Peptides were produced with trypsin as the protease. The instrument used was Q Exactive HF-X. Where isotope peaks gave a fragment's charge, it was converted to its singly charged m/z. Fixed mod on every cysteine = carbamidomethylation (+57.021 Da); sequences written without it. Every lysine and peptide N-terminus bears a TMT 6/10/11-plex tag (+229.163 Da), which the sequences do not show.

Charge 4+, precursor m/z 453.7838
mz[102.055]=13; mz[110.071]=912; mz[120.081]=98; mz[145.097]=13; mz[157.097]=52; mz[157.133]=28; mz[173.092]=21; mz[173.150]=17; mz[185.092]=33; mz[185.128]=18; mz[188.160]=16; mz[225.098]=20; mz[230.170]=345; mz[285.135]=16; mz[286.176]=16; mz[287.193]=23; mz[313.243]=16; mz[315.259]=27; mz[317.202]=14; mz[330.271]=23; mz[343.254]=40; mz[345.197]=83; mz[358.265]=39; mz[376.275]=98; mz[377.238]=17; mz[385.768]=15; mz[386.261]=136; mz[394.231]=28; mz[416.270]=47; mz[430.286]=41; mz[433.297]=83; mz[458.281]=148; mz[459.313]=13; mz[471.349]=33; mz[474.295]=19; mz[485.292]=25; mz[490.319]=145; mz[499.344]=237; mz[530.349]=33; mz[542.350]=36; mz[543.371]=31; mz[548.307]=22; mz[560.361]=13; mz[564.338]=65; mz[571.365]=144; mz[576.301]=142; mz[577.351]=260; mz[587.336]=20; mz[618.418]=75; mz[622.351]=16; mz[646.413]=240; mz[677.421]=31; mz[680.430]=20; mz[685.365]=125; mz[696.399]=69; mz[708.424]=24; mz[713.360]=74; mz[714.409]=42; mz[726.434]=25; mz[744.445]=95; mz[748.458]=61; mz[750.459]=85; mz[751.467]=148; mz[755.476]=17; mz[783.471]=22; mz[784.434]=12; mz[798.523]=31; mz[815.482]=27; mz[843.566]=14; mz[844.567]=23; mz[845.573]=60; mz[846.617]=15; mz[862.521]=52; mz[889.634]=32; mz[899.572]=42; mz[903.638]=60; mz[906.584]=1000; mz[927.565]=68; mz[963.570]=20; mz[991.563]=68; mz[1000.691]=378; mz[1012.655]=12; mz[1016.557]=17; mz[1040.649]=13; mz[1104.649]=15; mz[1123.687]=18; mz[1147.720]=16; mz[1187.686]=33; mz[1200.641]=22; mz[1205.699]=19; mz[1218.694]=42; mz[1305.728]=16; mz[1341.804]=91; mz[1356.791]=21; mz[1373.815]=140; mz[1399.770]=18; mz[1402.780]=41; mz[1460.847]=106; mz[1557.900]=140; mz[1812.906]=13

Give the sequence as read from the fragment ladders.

Charge 4+ and m/z 453.7838 put the neutral mass of the precursor at 1811.106 Da.

y ladder (C-terminus first), start = water + proton (19.018):
y1 376.275: +357.257 = K(+229.16)
y3 846.617: +470.342 = perhaps K(+229.16) + L/I (order unknown)
y4 903.638: +57.021 = G
y5 1000.691: +97.053 = P
What remains between the final y ion and the whole peptide (MH+)? 811.42 = a gap (residues unknown)

b ladder from the N-terminus, baseline proton = 1.007:
b1 317.202: +316.195 = S with the terminal +229.16
b2 416.270: +99.068 = V
b3 576.301: +160.031 = C(+57.02)
b4 713.360: +137.059 = H

Given the precursor mass, the b ion at 713.360 and the y ion at 1000.691 break bonds that are 99.07 apart: V

The steps fix SVCHVPG[470.342]K, where a mass stands for residues that they leave open.

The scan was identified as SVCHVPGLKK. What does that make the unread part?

470.342 = LK(tmt) (calculated 470.342)
Its calculated mass is 1811.106 Da, and the precursor gives 1811.106.

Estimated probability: 99%
Peak annotations: [(110.07, "immonium H"), (230.17, "tag ion"), (317.20, "b1"), (358.27, "y1-H2O"), (376.28, "y1"), (416.27, "b2"), (548.31, "a3"), (576.30, "b3"), (685.37, "a4"), (713.36, "b4"), (748.46, "y9(2+)"), (846.62, "y3"), (903.64, "y4"), (1000.69, "y5")]